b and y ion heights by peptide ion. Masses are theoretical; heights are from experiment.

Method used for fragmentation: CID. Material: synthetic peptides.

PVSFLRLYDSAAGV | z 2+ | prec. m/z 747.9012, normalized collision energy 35
246.145 <3> [y3+]
284.160 <1> [b3+]
317.182 <2> [y4+]
404.214 <3> [y5+]
431.229 <3> [b4+]
519.241 <9> [y6+]
532.790 <3> [y10++]
544.313 <4> [b5+]
546.298 <13> [b9++]
589.814 <9> [b10++]
606.325 <5> [y11++]
625.332 <25> [b11++]
649.841 <10> [y12++]
660.851 <91> [b12++]
682.304 <18> [y7+]
689.362 <100> [b13++]
699.375 <18> [y13++]
700.414 <24> [b6+]
795.388 <9> [y8+]
813.498 <12> [b7+]
951.489 <7> [y9+]
976.561 <37> [b8+]
1064.573 <5> [y10+]
1091.588 <25> [b9+]
1178.620 <9> [b10+]
1211.642 <2> [y11+]
1249.658 <23> [b11+]
1298.674 <12> [y12+]
1320.695 <3> [b12+]
1377.716 <2> [b13+]

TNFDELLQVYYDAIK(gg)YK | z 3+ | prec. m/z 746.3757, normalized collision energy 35
216.098 <10> [b2+]
310.176 <12> [y2+]
363.166 <7> [b3+]
368.721 <2> [y5++]
426.235 <2> [y6++]
478.193 <5> [b4+]
507.766 <7> [y7++]
552.314 <37> [y3+]
589.298 <24> [y8++]
607.236 <5> [b5+]
638.832 <7> [y9++]
665.398 <24> [y4+]
702.862 <26> [y10++]
720.320 <23> [b6+]
736.435 <15> [y5+]
759.404 <20> [y11++]
815.946 <25> [y12++]
833.404 <10> [b7+]
851.462 <33> [y6+]
880.467 <23> [y13++]
937.980 <89> [y14++]
961.463 <13> [b8+]
964.475 <3> [b15++]
1011.515 <100> [y15++]
1014.525 <35> [y7+]
1046.007 <2> [b16++]
1060.531 <22> [b9+]
1068.536 <10> [y16++]
1177.589 <27> [y8+]
1223.594 <6> [b10+]
1276.657 <9> [y9+]
1404.716 <4> [y10+]
1572.722 <1> [b13+]

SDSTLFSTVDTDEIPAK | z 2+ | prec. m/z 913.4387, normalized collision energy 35
315.203 <70> [y3+]
391.146 <3> [b4+]
428.287 <13> [y4+]
504.230 <15> [b5+]
557.329 <3> [y5+]
588.293 <2> [y11++]
651.298 <18> [b6+]
661.827 <1> [y12++]
672.356 <10> [y6+]
718.369 <5> [y13++]
738.330 <7> [b7+]
768.893 <2> [y14++]
773.404 <16> [y7+]
812.409 <1> [y15++]
839.378 <9> [b8+]
869.923 <6> [y16++]
888.431 <75> [y8+]
938.447 <20> [b9+]
987.499 <34> [y9+]
1053.474 <7> [b10+]
1088.547 <31> [y10+]
1154.521 <9> [b11+]
1175.579 <80> [y11+]
1269.548 <4> [b12+]
1322.647 <66> [y12+]
1398.591 <14> [b13+]
1435.731 <10> [y13+]
1511.675 <100> [b14+]
1536.779 <1> [y14+]
1679.765 <6> [b16+]

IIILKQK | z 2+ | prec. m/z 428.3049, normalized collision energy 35
147.113 <2> [y1+]
227.175 <31> [b2+]
275.171 <3> [y2+]
315.221 <14> [y5++]
340.259 <9> [b3+]
355.252 <1> [b6++]
371.763 <13> [y6++]
403.266 <8> [y3+]
453.344 <2> [b4+]
516.350 <22> [y4+]
629.434 <100> [y5+]
709.497 <3> [b6+]
742.519 <5> [y6+]

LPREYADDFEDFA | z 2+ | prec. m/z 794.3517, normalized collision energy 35
237.123 <2> [y2+]
352.150 <2> [y3+]
367.245 <1> [b3+]
481.193 <2> [y4+]
496.288 <3> [b4+]
554.259 <4> [b9++]
618.780 <9> [b10++]
628.261 <8> [y5+]
659.351 <7> [b5+]
676.294 <100> [b11++]
689.283 <2> [y11++]
730.388 <14> [b6+]
737.810 <10> [y12++]
743.288 <5> [y6+]
749.828 <53> [b12++]
845.415 <15> [b7+]
858.315 <2> [y7+]
929.352 <2> [y8+]
960.442 <19> [b8+]
1092.416 <2> [y9+]
1107.510 <16> [b9+]
1221.458 <2> [y10+]
1236.553 <21> [b10+]
1351.580 <22> [b11+]

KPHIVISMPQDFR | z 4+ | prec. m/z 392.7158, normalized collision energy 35
175.119 <1> [y1+]
219.111 <3> [y3++]
226.155 <23> [b2+]
259.166 <10> [b7+++]
288.187 <6> [b5++]
302.846 <2> [b8+++]
322.187 <17> [y2+]
331.666 <68> [y5++]
335.197 <7> [b9+++]
344.729 <3> [b6++]
363.214 <3> [b3+]
377.883 <70> [b10+++]
416.225 <14> [b11+++]
437.214 <74> [y3+]
440.703 <2> [y7++]
448.236 <4> [y11+++]
453.765 <100> [b8++]
497.245 <2> [y8++]
502.292 <11> [b9++]
565.273 <11> [y4+]
566.321 <8> [b10++]
575.366 <5> [b5+]
662.326 <19> [y5+]
688.450 <3> [b6+]
775.482 <5> [b7+]
906.523 <1> [b8+]

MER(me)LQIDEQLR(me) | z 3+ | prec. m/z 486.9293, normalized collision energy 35
189.135 <20> [y1+]
261.090 <5> [b2+]
272.649 <2> [b4++]
280.164 <3> [y4++]
302.219 <21> [y2+]
336.679 <36> [b5++]
337.677 <14> [y5++]
393.221 <31> [b6++]
394.219 <100> [y6++]
430.277 <33> [y3+]
431.207 <15> [b3+]
450.734 <54> [b7++]
458.248 <64> [y7++]
514.790 <11> [y8++]
544.291 <6> [b4+]
559.320 <40> [y4+]
579.285 <13> [b9++]
599.849 <33> [y9++]
635.827 <6> [b10++]
664.370 <58> [y10++]
672.350 <32> [b5+]
674.347 <92> [y5+]
785.434 <12> [b6+]
787.431 <50> [y6+]
900.461 <2> [b7+]
915.489 <1> [y7+]

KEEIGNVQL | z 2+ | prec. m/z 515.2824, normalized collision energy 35
258.145 <3> [b2+]
260.160 <37> [y2+]
359.229 <27> [y3+]
385.706 <44> [b7++]
387.187 <22> [b3+]
449.735 <100> [b8++]
473.272 <4> [y4+]
500.271 <63> [b4+]
530.293 <28> [y5+]
557.293 <6> [b5+]
643.377 <23> [y6+]
671.336 <36> [b6+]
770.404 <81> [b7+]
772.420 <5> [y7+]
898.463 <66> [b8+]

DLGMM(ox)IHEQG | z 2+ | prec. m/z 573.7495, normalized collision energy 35
204.098 <3> [y2+]
229.118 <24> [b2+]
286.140 <22> [b3+]
333.140 <5> [y3+]
417.180 <14> [b4+]
431.183 <8> [y7++]
459.694 <51> [y8++]
470.199 <57> [y4+]
472.204 <11> [b8++]
516.236 <46> [y9++]
536.234 <100> [b9++]
564.216 <100> [b5+]
583.283 <22> [y5+]
677.300 <24> [b6+]
730.319 <46> [y6+]
814.359 <11> [b7+]
861.359 <16> [y7+]
918.381 <95> [y8+]
943.401 <8> [b8+]

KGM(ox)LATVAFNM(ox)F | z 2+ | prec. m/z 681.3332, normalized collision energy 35
313.122 <10> [y2+]
333.159 <1> [b3+]
427.165 <20> [y3+]
446.243 <3> [b4+]
468.255 <1> [b9++]
517.280 <15> [b5+]
525.276 <8> [b10++]
574.233 <20> [y4+]
598.794 <100> [b11++]
618.328 <11> [b6+]
645.270 <36> [y5+]
717.396 <47> [b7+]
744.339 <8> [y6+]
788.433 <35> [b8+]
845.386 <9> [y7+]
916.423 <3> [y8+]
935.502 <30> [b9+]
1049.545 <14> [b10+]

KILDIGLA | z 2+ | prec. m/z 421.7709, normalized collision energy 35
203.139 <6> [y2+]
242.186 <5> [b2+]
260.160 <17> [y3+]
320.705 <1> [b6++]
355.270 <27> [b3+]
373.245 <14> [y4+]
377.247 <89> [b7++]
470.297 <17> [b4+]
488.271 <27> [y5+]
583.381 <36> [b5+]
601.356 <8> [y6+]
640.403 <51> [b6+]
753.487 <100> [b7+]

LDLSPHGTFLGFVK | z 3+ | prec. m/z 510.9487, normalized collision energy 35
229.118 <23> [b2+]
332.177 <2> [b6++]
342.202 <4> [b3+]
393.250 <2> [y3+]
411.211 <8> [b8++]
429.234 <5> [b4+]
434.750 <3> [y8++]
450.271 <5> [y4+]
484.745 <2> [b9++]
503.279 <16> [y9++]
526.287 <2> [b5+]
541.287 <1> [b10++]
551.806 <33> [y10++]
563.355 <3> [y5+]
595.322 <22> [y11++]
643.332 <87> [b12++]
651.864 <86> [y12++]
692.867 <1> [b13++]
709.377 <100> [y13++]
710.424 <25> [y6+]
868.493 <4> [y8+]
1005.552 <1> [y9+]